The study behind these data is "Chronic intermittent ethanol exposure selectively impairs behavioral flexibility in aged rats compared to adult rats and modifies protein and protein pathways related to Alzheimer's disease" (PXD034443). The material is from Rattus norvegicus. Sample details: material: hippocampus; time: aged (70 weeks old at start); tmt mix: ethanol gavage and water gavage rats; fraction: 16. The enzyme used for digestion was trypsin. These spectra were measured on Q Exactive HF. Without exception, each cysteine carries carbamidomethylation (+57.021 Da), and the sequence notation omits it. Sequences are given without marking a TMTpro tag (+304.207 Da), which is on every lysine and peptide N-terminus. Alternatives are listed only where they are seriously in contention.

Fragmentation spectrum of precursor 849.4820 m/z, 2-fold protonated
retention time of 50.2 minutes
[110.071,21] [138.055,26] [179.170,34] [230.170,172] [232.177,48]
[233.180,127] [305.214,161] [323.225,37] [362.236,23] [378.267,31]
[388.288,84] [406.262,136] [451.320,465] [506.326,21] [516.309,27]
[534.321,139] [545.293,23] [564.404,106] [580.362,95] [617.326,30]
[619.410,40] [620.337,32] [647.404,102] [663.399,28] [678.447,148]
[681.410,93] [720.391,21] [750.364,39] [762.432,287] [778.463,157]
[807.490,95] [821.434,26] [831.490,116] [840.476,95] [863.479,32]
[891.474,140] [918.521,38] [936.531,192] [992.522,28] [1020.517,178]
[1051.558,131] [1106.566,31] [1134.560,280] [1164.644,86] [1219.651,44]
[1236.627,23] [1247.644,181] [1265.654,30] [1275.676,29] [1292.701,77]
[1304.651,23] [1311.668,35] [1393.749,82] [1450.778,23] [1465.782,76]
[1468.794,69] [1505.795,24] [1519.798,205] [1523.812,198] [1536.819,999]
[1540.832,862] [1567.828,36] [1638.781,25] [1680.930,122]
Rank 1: TQLDEENLK (confidence 99%)
Mods: only the fixed ones; Monoisotopic mass: 1696.9493 Da; Intensity explained: 45%; Protein match: Serine/threonine-protein kinase SIK3 (Sik3, M0RD40); Location: 100-108; Taxon: Rattus norvegicus; Precursor neutral mass: 1696.949 Da
Identified fragments:
[110.071,21][?] [138.055,26][?] [179.170,34][?] [230.170,172][?] [232.177,48][?]
[233.180,127][?] [305.214,161][intact tag] [323.225,37][?] [362.236,23][?] [378.267,31][a1]
[388.288,84][?] [406.262,136][b1] [451.320,465][y1] [506.326,21][a2] [516.309,27][b2-18]
[534.321,139][b2] [545.293,23][?] [564.404,106][y2] [580.362,95][?] [617.326,30][?]
[619.410,40][a3] [620.337,32][?] [647.404,102][b3] [663.399,28][?] [678.447,148][y3]
[681.410,93][?] [720.391,21][?] [750.364,39][?] [762.432,287][b4] [778.463,157][?]
[807.490,95][y4] [821.434,26][?] [831.490,116][?] [840.476,95][prec-18^2] [863.479,32][a5]
[891.474,140][b5] [918.521,38][y5-18] [936.531,192][y5] [992.522,28][a6] [1020.517,178][b6]
[1051.558,131][y6] [1106.566,31][a7] [1134.560,280][b7] [1164.644,86][y7] [1219.651,44][a8]
[1236.627,23][?] [1247.644,181][b8] [1265.654,30][?] [1275.676,29][y8-17] [1292.701,77][y8]
[1304.651,23][?] [1311.668,35][?] [1393.749,82][?] [1450.778,23][?] [1465.782,76][?]
[1468.794,69][?] [1505.795,24][?] [1519.798,205][?] [1523.812,198][?] [1536.819,999][?]
[1540.832,862][?] [1567.828,36][?] [1638.781,25][?] [1680.930,122][?]